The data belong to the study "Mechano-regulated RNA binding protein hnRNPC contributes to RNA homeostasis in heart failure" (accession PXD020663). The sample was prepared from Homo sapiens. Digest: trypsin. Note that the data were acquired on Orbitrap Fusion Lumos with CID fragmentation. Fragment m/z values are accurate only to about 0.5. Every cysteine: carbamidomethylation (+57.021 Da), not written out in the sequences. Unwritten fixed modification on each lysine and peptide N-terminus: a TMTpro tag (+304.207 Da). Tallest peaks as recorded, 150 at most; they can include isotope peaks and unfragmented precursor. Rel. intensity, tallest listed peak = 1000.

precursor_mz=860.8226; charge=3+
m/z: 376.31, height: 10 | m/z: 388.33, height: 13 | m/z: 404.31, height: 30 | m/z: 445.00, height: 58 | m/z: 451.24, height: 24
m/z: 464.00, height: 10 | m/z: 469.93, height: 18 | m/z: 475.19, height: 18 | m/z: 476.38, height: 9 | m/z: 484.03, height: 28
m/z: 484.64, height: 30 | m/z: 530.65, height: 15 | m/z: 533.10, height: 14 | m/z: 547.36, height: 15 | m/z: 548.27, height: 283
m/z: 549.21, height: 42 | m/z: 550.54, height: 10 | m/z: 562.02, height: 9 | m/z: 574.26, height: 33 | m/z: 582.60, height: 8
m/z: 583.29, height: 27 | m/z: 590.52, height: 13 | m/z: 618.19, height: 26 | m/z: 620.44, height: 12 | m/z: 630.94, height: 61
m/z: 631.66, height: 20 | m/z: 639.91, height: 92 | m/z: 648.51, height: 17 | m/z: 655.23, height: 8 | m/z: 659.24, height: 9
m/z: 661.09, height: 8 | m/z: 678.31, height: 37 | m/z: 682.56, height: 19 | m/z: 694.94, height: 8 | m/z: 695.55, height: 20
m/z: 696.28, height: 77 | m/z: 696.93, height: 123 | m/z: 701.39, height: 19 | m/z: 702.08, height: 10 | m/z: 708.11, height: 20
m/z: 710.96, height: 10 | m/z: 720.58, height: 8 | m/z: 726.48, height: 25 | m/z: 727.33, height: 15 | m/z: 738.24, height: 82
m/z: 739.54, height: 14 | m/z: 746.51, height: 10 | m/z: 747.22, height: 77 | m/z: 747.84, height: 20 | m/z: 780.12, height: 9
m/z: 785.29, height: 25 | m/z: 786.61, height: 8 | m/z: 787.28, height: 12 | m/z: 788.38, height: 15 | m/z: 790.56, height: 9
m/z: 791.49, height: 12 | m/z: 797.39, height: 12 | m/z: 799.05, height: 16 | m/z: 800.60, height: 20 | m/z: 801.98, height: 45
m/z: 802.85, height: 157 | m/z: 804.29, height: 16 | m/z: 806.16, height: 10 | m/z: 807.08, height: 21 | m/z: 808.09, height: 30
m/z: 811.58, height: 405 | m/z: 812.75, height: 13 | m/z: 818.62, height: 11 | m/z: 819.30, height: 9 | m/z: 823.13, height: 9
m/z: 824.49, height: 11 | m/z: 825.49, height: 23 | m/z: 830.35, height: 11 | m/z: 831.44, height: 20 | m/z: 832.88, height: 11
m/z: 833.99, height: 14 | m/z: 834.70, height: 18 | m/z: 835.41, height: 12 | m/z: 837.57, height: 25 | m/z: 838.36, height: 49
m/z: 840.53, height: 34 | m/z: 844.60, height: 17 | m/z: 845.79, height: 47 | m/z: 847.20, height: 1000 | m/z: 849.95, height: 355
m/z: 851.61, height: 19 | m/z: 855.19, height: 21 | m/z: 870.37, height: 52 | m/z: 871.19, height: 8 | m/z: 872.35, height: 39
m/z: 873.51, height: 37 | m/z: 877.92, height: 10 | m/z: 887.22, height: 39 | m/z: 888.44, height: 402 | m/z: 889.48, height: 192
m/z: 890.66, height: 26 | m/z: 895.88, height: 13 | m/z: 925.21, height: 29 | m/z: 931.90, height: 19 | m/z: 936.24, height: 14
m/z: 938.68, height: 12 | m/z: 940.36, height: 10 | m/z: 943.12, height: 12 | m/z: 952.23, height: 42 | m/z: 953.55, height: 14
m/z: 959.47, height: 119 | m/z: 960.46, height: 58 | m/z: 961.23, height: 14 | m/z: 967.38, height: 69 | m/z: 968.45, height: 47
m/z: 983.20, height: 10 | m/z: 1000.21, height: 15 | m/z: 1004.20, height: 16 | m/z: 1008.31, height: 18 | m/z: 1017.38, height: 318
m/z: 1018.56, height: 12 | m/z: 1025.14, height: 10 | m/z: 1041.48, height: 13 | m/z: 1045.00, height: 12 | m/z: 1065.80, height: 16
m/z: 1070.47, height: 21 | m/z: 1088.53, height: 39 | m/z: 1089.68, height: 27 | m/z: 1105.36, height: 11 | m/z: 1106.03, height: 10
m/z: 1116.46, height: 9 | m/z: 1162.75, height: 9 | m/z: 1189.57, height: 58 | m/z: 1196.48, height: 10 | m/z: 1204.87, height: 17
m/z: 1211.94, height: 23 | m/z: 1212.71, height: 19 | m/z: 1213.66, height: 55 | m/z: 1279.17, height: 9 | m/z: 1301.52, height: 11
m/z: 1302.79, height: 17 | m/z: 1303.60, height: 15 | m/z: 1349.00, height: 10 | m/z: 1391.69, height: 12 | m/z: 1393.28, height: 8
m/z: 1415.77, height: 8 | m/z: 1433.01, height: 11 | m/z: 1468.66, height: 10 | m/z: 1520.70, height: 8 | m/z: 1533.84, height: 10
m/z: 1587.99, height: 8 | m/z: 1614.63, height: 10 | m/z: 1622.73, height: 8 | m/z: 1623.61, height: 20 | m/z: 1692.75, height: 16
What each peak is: none
Leading candidate: unidentified